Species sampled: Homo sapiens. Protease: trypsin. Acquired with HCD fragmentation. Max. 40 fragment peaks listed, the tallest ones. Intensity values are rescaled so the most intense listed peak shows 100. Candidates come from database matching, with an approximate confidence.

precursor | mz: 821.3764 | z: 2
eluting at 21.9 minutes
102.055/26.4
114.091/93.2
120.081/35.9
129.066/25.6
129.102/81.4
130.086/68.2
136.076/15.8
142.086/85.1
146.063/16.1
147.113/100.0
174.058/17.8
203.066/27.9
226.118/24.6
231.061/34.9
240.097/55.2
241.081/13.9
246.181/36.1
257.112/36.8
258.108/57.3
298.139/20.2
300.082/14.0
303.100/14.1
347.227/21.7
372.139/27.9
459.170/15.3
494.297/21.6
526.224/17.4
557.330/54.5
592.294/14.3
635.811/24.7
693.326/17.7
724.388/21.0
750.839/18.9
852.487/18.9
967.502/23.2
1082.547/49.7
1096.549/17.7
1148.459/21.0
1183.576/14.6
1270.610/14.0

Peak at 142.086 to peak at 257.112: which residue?
The peaks are 115.026 apart, matching aspartate (D) with residue mass 115.027.

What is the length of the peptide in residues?
A total of 14 residues.

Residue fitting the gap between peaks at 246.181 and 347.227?
With a residue mass of 101.048, threonine (T) matches the gap of 101.046.

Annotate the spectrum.
y1+ (147.11) | a1+ (114.09) | b1+ (142.09) | y1-H2O+ (129.10) | y1-NH3+ (130.09) | b2+ (257.11) | y2+ (246.18) | F immonium (120.08) | int. DD (231.06) | int. DS (203.07) | b3+ (372.14) | E immonium (102.06) | y11++ (635.81) | y8+ (967.50) | y3+ (347.23) | y4+ (494.30) | y6+ (724.39) | b10+ (1148.46) | y7+ (852.49) | y13++ (750.84) | y12++ (693.33) | y9+ (1096.55) | b4+ (459.17) | y10+ (1183.58) | y10++ (592.29) | y11+ (1270.61)

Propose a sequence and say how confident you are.
[Acetyl]-VDDSSEDKTEFTVK, 0.99